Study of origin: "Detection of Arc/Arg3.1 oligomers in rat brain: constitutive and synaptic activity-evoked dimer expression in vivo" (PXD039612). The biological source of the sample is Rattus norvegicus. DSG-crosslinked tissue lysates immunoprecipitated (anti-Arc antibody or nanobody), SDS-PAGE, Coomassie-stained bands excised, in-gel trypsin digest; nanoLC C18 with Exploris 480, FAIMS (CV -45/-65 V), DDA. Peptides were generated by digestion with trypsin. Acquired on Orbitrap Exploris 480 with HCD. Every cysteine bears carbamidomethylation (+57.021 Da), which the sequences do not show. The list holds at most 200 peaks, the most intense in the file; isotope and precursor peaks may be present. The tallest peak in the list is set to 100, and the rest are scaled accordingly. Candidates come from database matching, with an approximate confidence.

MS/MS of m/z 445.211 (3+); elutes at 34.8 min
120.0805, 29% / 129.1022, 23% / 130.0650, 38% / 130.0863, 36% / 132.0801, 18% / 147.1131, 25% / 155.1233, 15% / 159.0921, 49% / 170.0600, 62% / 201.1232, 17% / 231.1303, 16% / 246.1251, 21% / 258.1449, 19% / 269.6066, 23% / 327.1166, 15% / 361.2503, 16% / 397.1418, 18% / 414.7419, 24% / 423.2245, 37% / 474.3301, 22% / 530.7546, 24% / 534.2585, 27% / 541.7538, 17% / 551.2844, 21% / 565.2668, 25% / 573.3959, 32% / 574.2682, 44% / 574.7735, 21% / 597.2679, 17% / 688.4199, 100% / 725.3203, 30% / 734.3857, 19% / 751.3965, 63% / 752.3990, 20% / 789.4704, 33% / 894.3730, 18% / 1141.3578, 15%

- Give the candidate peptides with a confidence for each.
  - WSDGHSLQFEK, 99%

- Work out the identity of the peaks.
  imm F = 120.08; y1-18 = 129.10; y1-17 = 130.09; y1 = 147.11; imm W = 159.09; int(SL) = 201.12; a2 = 246.13; y2-18 = 258.14; y3 = 423.22; y9(2+) = 530.75; y4-17 = 534.26; y4 = 551.28; y10-18(2+) = 565.27; y10(2+) = 574.27; y10(2+) M+1 = 574.77; y6 = 751.40; y6 M+1 = 752.40; b8-17 = 894.37
Further peaks fit a co-eluting peptide: TTDVLTIK (2+, m/z 445.76): y4 = 474.33; y5 = 573.40; y6 = 688.42; y7 = 789.47